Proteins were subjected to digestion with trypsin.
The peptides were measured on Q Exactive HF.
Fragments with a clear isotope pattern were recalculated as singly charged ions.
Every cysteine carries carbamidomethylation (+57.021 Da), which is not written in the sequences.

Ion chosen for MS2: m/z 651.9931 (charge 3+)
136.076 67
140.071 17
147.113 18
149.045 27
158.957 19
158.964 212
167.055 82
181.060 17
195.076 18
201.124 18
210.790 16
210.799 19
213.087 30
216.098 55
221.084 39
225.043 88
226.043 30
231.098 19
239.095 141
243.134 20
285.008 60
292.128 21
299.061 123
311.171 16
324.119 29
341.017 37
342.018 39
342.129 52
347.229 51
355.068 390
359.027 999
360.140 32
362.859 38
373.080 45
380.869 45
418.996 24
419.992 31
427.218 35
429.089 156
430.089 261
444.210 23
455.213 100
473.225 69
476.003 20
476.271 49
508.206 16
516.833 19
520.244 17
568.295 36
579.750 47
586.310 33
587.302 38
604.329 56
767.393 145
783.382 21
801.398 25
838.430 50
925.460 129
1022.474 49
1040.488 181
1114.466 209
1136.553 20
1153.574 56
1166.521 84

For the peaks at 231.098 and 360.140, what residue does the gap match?
gap=129.042; residue=glutamate (E); residue mass=129.043

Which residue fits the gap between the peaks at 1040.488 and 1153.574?
Gap: 113.086 | Match: leucine or isoleucine (L/I) | Residue mass: 113.084

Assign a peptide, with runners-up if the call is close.
ETELISQIDSAYQESLK (confidence 99%)

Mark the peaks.
- y1 +K, 147.113
- y3 +SL, 347.229
- y4 +E, 476.271
- y5 +Q, 604.329
- y6 +Y, 767.393
- y7 +A, 838.430
- y8 +S, 925.460
- y9 +D, 1040.488
- y10 +I, 1153.574
- b2 +ET, 231.098
- b3 +E, 360.140
- b4 +L, 473.225
- b5 +I, 586.310
- b7 +SQ, 801.398
- y5-NH3, 587.302
- y9-H2O, 1022.474
- y10-NH3, 1136.553
- b2-H2O, 213.087
- b3-H2O, 342.129
- b4-H2O, 455.213
- b5-H2O, 568.295
- b7-H2O, 783.382
- int SQID, 444.210
- int YQES, 508.206
- Imm-Y, 136.076